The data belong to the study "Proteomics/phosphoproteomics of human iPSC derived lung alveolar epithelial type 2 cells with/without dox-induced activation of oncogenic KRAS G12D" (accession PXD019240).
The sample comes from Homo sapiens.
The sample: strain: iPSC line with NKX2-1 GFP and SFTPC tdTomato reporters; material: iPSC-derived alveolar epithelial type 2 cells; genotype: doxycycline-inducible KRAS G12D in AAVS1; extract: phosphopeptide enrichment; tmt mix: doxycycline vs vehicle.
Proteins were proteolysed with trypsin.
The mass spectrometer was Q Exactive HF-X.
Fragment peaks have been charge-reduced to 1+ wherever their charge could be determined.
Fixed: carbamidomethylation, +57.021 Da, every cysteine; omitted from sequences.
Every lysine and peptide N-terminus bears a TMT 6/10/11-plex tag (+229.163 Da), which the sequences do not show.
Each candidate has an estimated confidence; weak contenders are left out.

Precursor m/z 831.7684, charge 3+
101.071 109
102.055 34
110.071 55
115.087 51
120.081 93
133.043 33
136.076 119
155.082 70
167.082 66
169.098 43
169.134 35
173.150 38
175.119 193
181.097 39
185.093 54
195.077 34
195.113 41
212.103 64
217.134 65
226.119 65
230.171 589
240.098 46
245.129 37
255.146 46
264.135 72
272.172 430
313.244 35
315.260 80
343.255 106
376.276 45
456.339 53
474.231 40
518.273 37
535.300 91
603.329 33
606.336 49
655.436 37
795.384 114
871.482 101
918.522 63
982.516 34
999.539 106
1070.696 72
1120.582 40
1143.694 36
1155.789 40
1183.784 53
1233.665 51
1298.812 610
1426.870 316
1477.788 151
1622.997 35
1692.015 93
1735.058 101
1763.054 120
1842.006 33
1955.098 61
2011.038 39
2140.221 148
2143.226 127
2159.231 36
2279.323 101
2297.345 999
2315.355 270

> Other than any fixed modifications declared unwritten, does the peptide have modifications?
Yes, list phosphorylation on S11 and phosphorylation on S15.

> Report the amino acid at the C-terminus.
R (arginine).

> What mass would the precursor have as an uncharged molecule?
2492.283 Da, i.e. (m/z − 1.00728) × 3.

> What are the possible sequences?
ILQEKLDQPVS[+79.9663]APPS[+79.9663]PR (confident, 99%)

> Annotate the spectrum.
{"175.119": "y1", "272.172": "y2", "343.255": "b1", "456.339": "b2", "1070.696": "b5", "1183.784": "b6", "1298.812": "b7", "1426.870": "b8", "1622.997": "b10", "255.146": "y2-NH3", "535.300": "y5-H3PO4", "606.336": "y6-H3PO4", "1692.015": "b11-H3PO4", "1763.054": "b12-H3PO4", "315.260": "a1", "1155.789": "a6", "101.071": "imm Q", "102.055": "imm E", "230.171": "tag ion"}